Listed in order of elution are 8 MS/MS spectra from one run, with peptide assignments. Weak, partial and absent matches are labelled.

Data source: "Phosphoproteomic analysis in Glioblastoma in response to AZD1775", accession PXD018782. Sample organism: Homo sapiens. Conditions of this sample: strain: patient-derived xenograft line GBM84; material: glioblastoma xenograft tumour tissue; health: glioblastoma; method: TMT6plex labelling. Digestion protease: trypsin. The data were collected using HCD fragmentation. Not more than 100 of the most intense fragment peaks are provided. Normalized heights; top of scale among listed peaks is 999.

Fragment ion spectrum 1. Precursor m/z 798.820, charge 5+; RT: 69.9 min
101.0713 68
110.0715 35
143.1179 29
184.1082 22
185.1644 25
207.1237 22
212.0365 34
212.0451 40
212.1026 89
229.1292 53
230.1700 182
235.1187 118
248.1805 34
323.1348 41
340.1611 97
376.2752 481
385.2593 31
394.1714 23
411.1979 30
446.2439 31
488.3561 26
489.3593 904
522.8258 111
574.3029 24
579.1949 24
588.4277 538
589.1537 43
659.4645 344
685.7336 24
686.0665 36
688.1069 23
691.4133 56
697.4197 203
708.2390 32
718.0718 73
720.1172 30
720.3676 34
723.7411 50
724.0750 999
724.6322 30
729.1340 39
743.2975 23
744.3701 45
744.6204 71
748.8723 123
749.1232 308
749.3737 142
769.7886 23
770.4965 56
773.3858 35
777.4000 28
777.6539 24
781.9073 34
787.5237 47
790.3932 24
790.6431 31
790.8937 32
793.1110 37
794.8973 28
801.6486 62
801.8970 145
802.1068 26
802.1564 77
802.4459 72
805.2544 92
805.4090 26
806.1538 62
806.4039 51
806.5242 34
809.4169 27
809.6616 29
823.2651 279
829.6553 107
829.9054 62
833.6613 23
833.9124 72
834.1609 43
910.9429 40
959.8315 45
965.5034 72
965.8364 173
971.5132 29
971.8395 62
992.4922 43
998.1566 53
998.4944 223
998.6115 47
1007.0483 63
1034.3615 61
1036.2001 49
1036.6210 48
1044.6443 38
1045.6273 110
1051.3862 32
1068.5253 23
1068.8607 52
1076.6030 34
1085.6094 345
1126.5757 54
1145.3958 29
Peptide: [TMT6plex]-SEQLK[TMT6plex]PLK[TMT6plex]TY[Phospho]VDPHTY[Phospho]EDPNQAVLK[TMT6plex]
Conf.: weak
Other possibilities: [TMT6plex]-SEQLK[TMT6plex]PLK[TMT6plex]T[Phospho]YVDPHTY[Phospho]EDPNQAVLK[TMT6plex] (very weak); [TMT6plex]-SEQLK[TMT6plex]PLK[TMT6plex]TY[Phospho]VDPHT[Phospho]YEDPNQAVLK[TMT6plex] (very weak)
Species: Homo sapiens
Matched peaks for the leading candidate:
imm(Q): 101.0713
imm(H): 110.0715
PN-CO internal: 184.1082
PH-CO internal: 207.1237
PN internal: 212.1026
cleaved tag: 230.1700
PH internal: 235.1187
PNQ internal: 340.1611
y1: 376.2752
PNQA internal: 411.1979
b2: 446.2439
y2: 489.3593
b5++: 522.8258
b3: 574.3029
PHTY[Phospho] internal: 579.1949
y3: 588.4277
TY[Phospho]ED internal: 589.1537
y4: 659.4645
b11+++: 685.7336
b11+++ isotope: 686.0665
PHTY[Phospho]E internal: 708.2390
b12+++: 724.0750
y5-NH3: 770.4965
y5: 787.5237
b14+++: 802.1068
b14+++ isotope: 802.4459
b8++: 806.5242
PHTY[Phospho]ED internal: 823.2651
y13++: 910.9429
b18+++: 998.1566
y7: 998.6115
b5: 1044.6443
b20+++: 1068.5253
b20+++ isotope: 1068.8607
b12-H2O++: 1076.6030
b12++: 1085.6094

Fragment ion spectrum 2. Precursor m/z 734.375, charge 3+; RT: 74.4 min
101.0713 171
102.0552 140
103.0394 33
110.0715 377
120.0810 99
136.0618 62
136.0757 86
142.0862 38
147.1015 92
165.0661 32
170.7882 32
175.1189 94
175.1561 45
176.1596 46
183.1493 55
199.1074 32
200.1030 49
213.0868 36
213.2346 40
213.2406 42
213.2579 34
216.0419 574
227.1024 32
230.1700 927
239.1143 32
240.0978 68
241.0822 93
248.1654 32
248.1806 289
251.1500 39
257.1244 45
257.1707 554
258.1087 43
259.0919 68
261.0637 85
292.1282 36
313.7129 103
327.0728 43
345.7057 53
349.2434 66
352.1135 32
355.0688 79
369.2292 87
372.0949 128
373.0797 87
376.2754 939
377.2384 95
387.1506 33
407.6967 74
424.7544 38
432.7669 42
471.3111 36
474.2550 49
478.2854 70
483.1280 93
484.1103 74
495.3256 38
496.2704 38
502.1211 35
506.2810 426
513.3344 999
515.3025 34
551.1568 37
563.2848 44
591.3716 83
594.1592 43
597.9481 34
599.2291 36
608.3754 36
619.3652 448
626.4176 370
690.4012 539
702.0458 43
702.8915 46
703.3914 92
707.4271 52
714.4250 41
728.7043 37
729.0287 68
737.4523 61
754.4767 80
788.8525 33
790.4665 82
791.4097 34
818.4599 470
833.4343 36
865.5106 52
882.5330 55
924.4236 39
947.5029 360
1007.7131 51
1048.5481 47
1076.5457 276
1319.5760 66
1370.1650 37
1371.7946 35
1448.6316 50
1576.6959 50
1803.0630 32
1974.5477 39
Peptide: [TMT6plex]-FELAQEEY[Phospho]QQLHK[TMT6plex]
Conf.: very strong
Cleavages seen: 12 of 12 | Species: Homo sapiens
Matched peaks:
imm(Q): 101.0713
imm(E): 102.0552
imm(H): 110.0715
imm(F): 120.0810
imm(Y): 136.0757
AQ internal: 200.1030
imm(Y(ph)): 216.0419
cleaved tag: 230.1700
QE-H2O internal: 240.0978
EE-H2O internal: 241.0822
LH internal: 251.1500
QQ internal: 257.1244
y2++: 257.1707
QE internal: 258.1087
EE internal: 259.0919
y3++: 313.7129
a1: 349.2434
EY[Phospho]-H2O internal: 355.0688
y4-NH3++: 369.2292
Y[Phospho]Q internal: 372.0949
EY[Phospho] internal: 373.0797
y1: 376.2754
b1: 377.2384
QEE internal: 387.1506
a2: 478.2854
EEY[Phospho]-H2O internal: 484.1103
y2-H2O: 495.3256
EEY[Phospho] internal: 502.1211
b2: 506.2810
y2: 513.3344
y6++: 563.2848
a3: 591.3716
b3: 619.3652
y3: 626.4176
b4: 690.4012
y4-NH3: 737.4523
y4: 754.4767
a5: 790.4665
b5: 818.4599
y5-NH3: 865.5106
y5: 882.5330
b6: 947.5029
a7: 1048.5481
b7: 1076.5457
b8: 1319.5760

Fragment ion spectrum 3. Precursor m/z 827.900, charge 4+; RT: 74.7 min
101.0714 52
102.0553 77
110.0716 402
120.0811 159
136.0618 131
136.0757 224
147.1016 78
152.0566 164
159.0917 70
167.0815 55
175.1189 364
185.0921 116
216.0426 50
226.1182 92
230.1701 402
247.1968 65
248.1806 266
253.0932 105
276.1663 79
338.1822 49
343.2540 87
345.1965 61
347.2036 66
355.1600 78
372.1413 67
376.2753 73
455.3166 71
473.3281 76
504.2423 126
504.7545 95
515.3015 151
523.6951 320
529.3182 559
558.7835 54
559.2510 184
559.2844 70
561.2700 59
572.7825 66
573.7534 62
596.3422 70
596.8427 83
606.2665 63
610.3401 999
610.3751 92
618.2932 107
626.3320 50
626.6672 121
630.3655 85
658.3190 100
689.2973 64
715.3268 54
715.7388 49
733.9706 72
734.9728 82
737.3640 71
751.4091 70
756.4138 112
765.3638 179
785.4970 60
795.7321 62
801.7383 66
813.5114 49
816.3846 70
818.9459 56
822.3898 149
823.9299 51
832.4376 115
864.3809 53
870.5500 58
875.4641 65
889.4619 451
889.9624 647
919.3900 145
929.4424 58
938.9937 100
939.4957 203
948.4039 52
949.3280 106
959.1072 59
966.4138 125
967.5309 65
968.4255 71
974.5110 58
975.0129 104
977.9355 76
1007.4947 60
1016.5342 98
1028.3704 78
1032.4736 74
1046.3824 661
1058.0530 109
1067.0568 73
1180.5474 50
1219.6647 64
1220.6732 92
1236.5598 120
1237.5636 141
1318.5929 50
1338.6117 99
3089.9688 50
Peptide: [TMT6plex]-DESGFPK[TMT6plex]PPSYNVATTLPSY[Phospho]DEAER
Conf.: very strong
Cleavages seen: 15 of 24 | Species: Homo sapiens
Matched peaks:
imm(E): 102.0553
imm(F): 120.0811
imm(Y): 136.0757
y1: 175.1189
imm(Y(ph)): 216.0426
cleaved tag: 230.1701
b1: 345.1965
y4: 504.2423
y8++: 523.6951
PPSYN internal: 559.2510
b3: 561.2700
b7++: 610.3401
b4: 618.2932
PPSYNV internal: 658.3190
a5: 737.3640
b5: 765.3638
y19+++: 816.3846
b11-NH3++: 823.9299
b11++: 832.4376
b12++: 889.4619
b12++ isotope: 889.9624
b13++: 938.9937
b13++ isotope: 939.4957
y16++: 948.4039
y7: 949.3280
b14++: 974.5110
b14++ isotope: 975.0129
b15-NH3++: 1016.5342
y8-H2O: 1028.3704
y8: 1046.3824
b16-NH3++: 1067.0568
b7: 1219.6647
b7 isotope: 1220.6732

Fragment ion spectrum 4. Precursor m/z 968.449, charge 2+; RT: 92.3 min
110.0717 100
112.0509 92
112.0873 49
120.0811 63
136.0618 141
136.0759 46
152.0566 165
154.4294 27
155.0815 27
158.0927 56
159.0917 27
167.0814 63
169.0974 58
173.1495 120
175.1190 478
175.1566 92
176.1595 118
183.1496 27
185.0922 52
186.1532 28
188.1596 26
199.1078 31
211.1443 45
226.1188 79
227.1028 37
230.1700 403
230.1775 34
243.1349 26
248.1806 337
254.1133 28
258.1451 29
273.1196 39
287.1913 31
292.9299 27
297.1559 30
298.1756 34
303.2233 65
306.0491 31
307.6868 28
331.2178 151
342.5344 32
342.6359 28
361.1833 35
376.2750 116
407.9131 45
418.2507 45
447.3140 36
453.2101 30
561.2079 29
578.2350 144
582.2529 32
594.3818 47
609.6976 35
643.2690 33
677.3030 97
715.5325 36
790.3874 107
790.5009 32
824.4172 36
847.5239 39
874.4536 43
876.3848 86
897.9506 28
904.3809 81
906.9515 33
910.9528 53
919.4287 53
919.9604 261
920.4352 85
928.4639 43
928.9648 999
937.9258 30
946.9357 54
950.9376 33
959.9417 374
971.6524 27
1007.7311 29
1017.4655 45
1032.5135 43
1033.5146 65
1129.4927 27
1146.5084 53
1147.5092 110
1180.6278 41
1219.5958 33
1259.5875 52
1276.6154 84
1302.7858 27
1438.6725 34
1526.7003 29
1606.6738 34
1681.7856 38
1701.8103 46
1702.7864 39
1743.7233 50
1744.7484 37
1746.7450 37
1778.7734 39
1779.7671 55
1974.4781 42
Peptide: [TMT6plex]-TSY[Phospho]GWIEIVGC[Carbamidomethyl]ADR
Conf.: very strong
Cleavages seen: 9 of 13 | Species: Homo sapiens
Matched peaks:
imm(R-NH3): 112.0873
imm(Y): 136.0759
y1-NH3: 158.0927
imm(W): 159.0917
y1: 175.1190
cleaved tag: 230.1700
y2-NH3: 273.1196
a1: 303.2233
b1: 331.2178
y3: 361.1833
b2: 418.2507
y5-NH3: 561.2079
y5: 578.2350
b3-H2O: 643.2690
y6: 677.3030
y7: 790.3874
a5: 876.3848
b5: 904.3809
y8: 919.4287
prec-NH3++: 959.9417
b6: 1017.4655
y9: 1032.5135
b7: 1146.5084
b8: 1259.5875

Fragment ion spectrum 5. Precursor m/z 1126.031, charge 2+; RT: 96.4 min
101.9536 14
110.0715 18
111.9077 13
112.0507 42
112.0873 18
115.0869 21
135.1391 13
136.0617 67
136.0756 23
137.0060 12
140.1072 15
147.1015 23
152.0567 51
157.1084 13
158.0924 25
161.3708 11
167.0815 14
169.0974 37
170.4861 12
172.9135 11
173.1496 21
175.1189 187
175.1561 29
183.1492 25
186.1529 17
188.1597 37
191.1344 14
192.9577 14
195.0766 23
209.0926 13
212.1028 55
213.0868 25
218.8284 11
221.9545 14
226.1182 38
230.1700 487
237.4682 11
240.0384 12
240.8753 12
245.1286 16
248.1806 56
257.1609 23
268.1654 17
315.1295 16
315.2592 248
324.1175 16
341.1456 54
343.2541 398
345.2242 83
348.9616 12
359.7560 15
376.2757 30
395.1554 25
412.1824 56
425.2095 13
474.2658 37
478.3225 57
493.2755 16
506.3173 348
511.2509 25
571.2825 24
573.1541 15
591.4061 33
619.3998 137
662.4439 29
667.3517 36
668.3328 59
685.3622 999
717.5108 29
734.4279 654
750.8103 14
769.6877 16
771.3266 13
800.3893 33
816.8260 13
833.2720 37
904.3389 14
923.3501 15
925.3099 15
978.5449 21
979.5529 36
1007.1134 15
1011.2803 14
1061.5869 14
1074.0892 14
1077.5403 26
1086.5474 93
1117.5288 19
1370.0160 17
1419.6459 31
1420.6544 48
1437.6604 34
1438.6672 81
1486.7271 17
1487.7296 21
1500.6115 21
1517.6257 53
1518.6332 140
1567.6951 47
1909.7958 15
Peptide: [TMT6plex]-IYIDPFTY[Phospho]EDPNEAVR
Conf.: moderate
Other possibilities: [TMT6plex]-IYIDPFT[Phospho]YEDPNEAVR (very weak)
Matched peaks for the leading candidate:
imm(R-NH3): 112.0873
imm(Y): 136.0756
y1-H2O: 157.1084
y1-NH3: 158.0924
y1: 175.1189
PN internal: 212.1028
DP internal: 213.0868
cleaved tag: 230.1700
PF internal: 245.1286
y2-NH3: 257.1609
NEA internal: 315.1295
a1: 315.2592
PNE internal: 341.1456
b1: 343.2541
y3: 345.2242
PNEA internal: 412.1824
y4: 474.2658
a2: 478.3225
b2: 506.3173
PNEAV internal: 511.2509
y5-NH3: 571.2825
a3: 591.4061
b3: 619.3998
y6-H2O: 667.3517
y6-NH3: 668.3328
y6: 685.3622
b4: 734.4279
y12-NH3++: 750.8103
y7: 800.3893
y13++: 816.8260
PFTY[Phospho]ED internal: 833.2720
b6: 978.5449
b7-H2O: 1061.5869
y12-NH3: 1500.6115
y12: 1517.6257

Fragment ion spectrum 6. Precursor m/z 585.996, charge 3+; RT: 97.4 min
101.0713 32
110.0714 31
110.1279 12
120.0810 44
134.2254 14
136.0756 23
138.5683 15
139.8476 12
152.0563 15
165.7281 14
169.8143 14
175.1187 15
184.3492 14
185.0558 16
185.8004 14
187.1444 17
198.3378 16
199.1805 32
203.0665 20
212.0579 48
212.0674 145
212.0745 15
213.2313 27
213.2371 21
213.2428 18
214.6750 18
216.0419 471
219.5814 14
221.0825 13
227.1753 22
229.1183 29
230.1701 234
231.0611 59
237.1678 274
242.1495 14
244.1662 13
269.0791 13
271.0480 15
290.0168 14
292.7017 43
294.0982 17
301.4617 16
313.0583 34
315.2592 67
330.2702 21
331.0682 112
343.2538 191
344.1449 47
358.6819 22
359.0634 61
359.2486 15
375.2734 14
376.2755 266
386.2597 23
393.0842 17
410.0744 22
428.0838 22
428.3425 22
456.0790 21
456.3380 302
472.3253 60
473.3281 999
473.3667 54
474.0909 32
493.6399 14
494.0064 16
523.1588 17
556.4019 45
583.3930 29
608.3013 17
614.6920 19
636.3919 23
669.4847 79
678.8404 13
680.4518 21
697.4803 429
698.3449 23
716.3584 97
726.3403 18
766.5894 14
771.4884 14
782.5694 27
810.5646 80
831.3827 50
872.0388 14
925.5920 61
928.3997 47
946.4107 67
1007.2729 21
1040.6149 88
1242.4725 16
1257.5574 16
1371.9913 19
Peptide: [TMT6plex]-IIQLLDDY[Phospho]PK[TMT6plex]
Conf.: very strong
Cleavages seen: 8 of 9
Matched peaks:
imm(Q): 101.0713
imm(Y): 136.0756
LL-CO internal: 199.1805
DD-CO internal: 203.0665
imm(Y(ph)): 216.0419
LL internal: 227.1753
LD internal: 229.1183
cleaved tag: 230.1701
DD internal: 231.0611
y2++: 237.1678
IQ internal: 242.1495
a1: 315.2592
DY[Phospho]-CO internal: 331.0682
b1: 343.2538
LDD internal: 344.1449
y3++: 358.6819
DY[Phospho] internal: 359.0634
y1-NH3: 359.2486
y1: 376.2755
a2: 428.3425
b2: 456.3380
y2: 473.3281
DDY[Phospho] internal: 474.0909
a3: 556.4019
a4: 669.4847
b4-NH3: 680.4518
b4: 697.4803
y3-H2O: 698.3449
y3: 716.3584
a5: 782.5694
b5: 810.5646
y4: 831.3827
b6: 925.5920
y5-H2O: 928.3997
y5: 946.4107
b7: 1040.6149

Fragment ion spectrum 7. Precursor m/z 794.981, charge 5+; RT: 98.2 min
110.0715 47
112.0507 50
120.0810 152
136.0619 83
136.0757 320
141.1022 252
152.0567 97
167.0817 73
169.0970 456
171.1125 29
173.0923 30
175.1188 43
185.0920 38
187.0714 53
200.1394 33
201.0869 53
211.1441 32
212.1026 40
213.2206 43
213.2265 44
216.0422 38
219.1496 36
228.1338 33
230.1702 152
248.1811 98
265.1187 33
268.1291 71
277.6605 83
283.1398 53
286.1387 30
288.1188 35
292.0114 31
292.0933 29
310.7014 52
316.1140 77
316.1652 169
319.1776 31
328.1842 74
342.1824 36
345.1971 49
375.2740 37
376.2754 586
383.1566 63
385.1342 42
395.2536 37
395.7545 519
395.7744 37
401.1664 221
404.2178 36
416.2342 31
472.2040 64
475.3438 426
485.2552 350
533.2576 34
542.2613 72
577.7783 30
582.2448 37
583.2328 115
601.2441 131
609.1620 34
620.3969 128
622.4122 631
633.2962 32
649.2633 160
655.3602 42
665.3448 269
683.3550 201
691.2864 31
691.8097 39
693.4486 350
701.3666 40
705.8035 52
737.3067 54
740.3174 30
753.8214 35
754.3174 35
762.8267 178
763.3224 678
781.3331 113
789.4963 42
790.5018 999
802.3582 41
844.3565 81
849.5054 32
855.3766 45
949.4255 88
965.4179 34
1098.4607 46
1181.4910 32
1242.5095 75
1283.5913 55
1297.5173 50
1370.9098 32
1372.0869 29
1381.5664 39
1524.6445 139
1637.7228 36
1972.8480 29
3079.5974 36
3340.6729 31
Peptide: [TMT6plex]-DAS[Phospho]PTPSTDAEYPANGSGADRIY[Phospho]DLNIPAFVK[TMT6plex]
Conf.: weak
Other possibilities: [TMT6plex]-DAS[Phospho]PTPSTDAEY[Phospho]PANGSGADRIYDLNIPAFVK[TMT6plex] (very weak); [TMT6plex]-DAS[Phospho]PTPSTDAEYPANGS[Phospho]GADRIYDLNIPAFVK[TMT6plex] (very weak)
Species: Homo sapiens
Matched peaks for the leading candidate:
imm(F): 120.0810
imm(Y): 136.0757
PA-CO internal: 141.1022
PS-H2O internal: 167.0817
PA internal: 169.0970
AE-CO internal: 173.0923
PS internal: 185.0920
DA internal: 187.0714
LN-CO internal: 200.1394
AE internal: 201.0869
IP internal: 211.1441
imm(Y(ph)): 216.0422
LN internal: 228.1338
cleaved tag: 230.1702
TPS-H2O internal: 268.1291
PAN internal: 283.1398
TPS internal: 286.1387
TDA internal: 288.1188
DAE internal: 316.1140
PAF internal: 316.1652
b1: 345.1971
y1: 376.2754
y5++: 395.7545
PSTD internal: 401.1664
b2: 416.2342
PSTDA internal: 472.2040
y2: 475.3438
b3-H3PO4: 485.2552
b3: 583.2328
PSTDAE internal: 601.2441
y3: 622.4122
b5-H3PO4: 683.3550
y4: 693.4486
b5-H2O: 763.3224
b5: 781.3331
y5: 790.5018
b7: 965.4179
b9: 1181.4910
b11-H3PO4: 1283.5913
b24-H3PO4++: 1372.0869
b11: 1381.5664

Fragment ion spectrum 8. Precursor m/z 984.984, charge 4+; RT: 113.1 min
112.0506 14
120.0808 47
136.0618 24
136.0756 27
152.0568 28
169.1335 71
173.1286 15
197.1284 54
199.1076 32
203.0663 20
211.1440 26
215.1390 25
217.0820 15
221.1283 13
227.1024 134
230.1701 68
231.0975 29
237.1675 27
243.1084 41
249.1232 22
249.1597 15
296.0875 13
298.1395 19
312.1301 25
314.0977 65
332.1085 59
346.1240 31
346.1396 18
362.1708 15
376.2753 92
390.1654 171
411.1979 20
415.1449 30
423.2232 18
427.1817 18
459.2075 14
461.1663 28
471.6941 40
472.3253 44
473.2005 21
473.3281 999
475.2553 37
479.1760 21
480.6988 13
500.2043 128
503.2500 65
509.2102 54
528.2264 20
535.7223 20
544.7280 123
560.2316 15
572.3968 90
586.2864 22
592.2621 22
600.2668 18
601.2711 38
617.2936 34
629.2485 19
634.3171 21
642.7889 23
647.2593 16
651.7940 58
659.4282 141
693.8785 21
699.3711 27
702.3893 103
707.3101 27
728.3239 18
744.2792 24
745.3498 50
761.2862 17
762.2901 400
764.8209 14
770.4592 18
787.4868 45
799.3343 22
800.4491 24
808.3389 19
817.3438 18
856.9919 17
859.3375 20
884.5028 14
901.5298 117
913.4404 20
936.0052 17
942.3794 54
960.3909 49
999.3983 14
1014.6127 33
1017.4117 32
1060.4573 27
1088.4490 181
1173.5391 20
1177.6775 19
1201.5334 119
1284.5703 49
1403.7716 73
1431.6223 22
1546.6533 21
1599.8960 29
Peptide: [TMT6plex]-Y[Phospho]SSDPTGALTEDSIDDTFLPVPEYINQSVPK[TMT6plex]
Conf.: very strong
Cleavages seen: 22 of 30 | Species: Homo sapiens
Matched peaks:
imm(F): 120.0808
imm(Y): 136.0756
PV-CO internal: 169.1335
PV internal: 197.1284
PT internal: 199.1076
SD internal: 203.0663
LP internal: 211.1440
LT internal: 215.1390
DT internal: 217.0820
TF-CO internal: 221.1283
PE internal: 227.1024
cleaved tag: 230.1701
TE internal: 231.0975
y2++: 237.1675
NQ internal: 243.1084
TF internal: 249.1232
EDS-H2O internal: 314.0977
EDS internal: 332.1085
TED internal: 346.1240
y1: 376.2753
PEY internal: 390.1654
PVPE internal: 423.2232
LTED internal: 459.2075
b1: 473.2005
y2: 473.3281
DDTF internal: 479.1760
PEYI internal: 503.2500
b2: 560.2316
y3: 572.3968
PVPEY internal: 586.2864
PEYIN internal: 617.2936
b3-H2O: 629.2485
b3: 647.2593
y4: 659.4282
y10-NH3++: 693.8785
PVPEYI internal: 699.3711
y10++: 702.3893
b4-H2O: 744.2792
PEYINQ internal: 745.3498
b4: 762.2901
y5-NH3: 770.4592
y5: 787.4868
y12++: 800.4491
y13++: 856.9919
b5: 859.3375
y6-NH3: 884.5028
y6: 901.5298
b6-H2O: 942.3794
b6: 960.3909
b7-H2O: 999.3983
y7: 1014.6127
b7: 1017.4117
a8: 1060.4573
b8: 1088.4490
a9: 1173.5391
y8: 1177.6775
b9: 1201.5334
b10-H2O: 1284.5703
y10: 1403.7716
b11: 1431.6223
b12: 1546.6533
y12: 1599.8960